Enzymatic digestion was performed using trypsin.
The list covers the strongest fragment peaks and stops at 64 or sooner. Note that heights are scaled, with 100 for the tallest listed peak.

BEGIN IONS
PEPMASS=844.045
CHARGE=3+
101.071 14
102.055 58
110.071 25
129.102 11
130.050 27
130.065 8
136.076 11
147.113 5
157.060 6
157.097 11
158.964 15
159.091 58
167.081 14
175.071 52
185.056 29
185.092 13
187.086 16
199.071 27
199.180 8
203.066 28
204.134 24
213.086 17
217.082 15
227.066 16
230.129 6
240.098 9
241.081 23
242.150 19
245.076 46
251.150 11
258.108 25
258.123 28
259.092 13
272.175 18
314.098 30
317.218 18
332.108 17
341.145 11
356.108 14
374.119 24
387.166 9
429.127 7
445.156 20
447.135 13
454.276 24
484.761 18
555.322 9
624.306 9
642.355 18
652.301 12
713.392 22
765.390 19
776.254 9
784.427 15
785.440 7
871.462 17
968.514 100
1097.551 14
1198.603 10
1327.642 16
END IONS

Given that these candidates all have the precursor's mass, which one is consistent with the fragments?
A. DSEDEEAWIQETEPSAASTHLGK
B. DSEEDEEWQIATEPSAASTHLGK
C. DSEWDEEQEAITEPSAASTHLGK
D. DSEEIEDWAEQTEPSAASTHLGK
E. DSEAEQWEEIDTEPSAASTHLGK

(A)

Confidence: confident, 99%
Annotated peaks: [(101.071, "imm. Q"), (102.055, "imm. E"), (110.071, "imm. H"), (129.102, "y1-18"), (147.113, "y1"), (157.097, "PS-28 internal"), (159.091, "imm. W"), (167.081, "PS-18 internal"), (175.071, "a2"), (185.056, "b2-18"), (185.092, "PS internal"), (199.071, "SE-18 internal"), (203.066, "b2"), (204.134, "y2"), (217.082, "SE internal"), (227.066, "ED-18 internal"), (230.129, "AW-28 internal"), (240.098, "QE-18 internal"), (241.081, "EE-18 internal"), (242.150, "IQ internal"), (245.076, "ED internal"), (251.150, "HL internal"), (258.108, "QE internal"), (258.123, "AW internal"), (259.092, "EE internal"), (314.098, "b3-18"), (317.218, "y3"), (332.108, "b3"), (356.108, "EDE-18 internal"), (374.119, "EDE internal"), (387.166, "EAW internal"), (429.127, "b4-18"), (445.156, "DEEA internal"), (447.135, "b4"), (454.276, "y4"), (484.761, "y10^2"), (555.322, "y5"), (642.355, "y6"), (713.392, "y7"), (776.254, "b7"), (784.427, "y8"), (871.462, "y9"), (968.514, "y10"), (1097.551, "y11"), (1198.603, "y12"), (1327.642, "y13")]